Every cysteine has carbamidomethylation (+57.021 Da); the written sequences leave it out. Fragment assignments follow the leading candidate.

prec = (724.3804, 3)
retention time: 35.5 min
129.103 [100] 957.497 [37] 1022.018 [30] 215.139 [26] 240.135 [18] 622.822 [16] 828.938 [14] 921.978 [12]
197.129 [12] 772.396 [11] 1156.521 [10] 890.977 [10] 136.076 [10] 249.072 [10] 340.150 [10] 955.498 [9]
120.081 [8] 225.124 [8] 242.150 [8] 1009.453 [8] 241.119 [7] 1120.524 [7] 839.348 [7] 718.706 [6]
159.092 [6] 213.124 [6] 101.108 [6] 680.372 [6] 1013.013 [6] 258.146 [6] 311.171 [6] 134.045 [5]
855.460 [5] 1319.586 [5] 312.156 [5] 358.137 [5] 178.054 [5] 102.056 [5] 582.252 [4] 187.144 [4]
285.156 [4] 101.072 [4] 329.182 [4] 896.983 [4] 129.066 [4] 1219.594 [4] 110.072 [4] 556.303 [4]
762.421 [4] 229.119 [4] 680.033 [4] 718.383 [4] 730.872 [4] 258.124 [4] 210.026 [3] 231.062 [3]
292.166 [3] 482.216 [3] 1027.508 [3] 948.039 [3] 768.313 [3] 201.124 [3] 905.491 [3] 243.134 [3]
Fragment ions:
ion	m/z
imm. Q	101.07
a1	101.11
imm. E	102.06
y1	134.05
imm. W	159.09
y2-H2O	231.06
b2-H2O	240.14
b2-NH3	241.12
y2	249.07
b2	258.15
int GQV	285.16
b3-H2O	311.17
b3-NH3	312.16
b3	329.18
y11(2+)	622.82
precursor-H2O(3+)	718.38
precursor-NH3(3+)	718.71
y14(2+)	772.40
y15(2+)	828.94
b16-NH3(2+)	896.98
b16(2+)	905.49
y16(2+)	921.98
y17(2+)	957.50
y18-H2O(2+)	1013.01
y18(2+)	1022.02
First choice: KEAWLAIDRQGRGQVTIDD [0.99]
Modified residues: none; Formula: C93H151N29O31; Monoisotopic mass: 2170.1131 Da; From protein: EF-hand domain-containing protein (A0A1I8GCD0); Location: 5-23; Taxon: Macrostomum lignano; Observed mass: 2170.119 Da; Specificity: one end was not made by the enzyme

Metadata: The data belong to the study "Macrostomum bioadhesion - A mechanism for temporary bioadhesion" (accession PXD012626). Sample species: Macrostomum lignano. Recorded for this sample: strain: DV1; material: tail tissue; extract: deglycosylated. Proteins were proteolysed with Lys-N. Instrument: Q Exactive, HCD.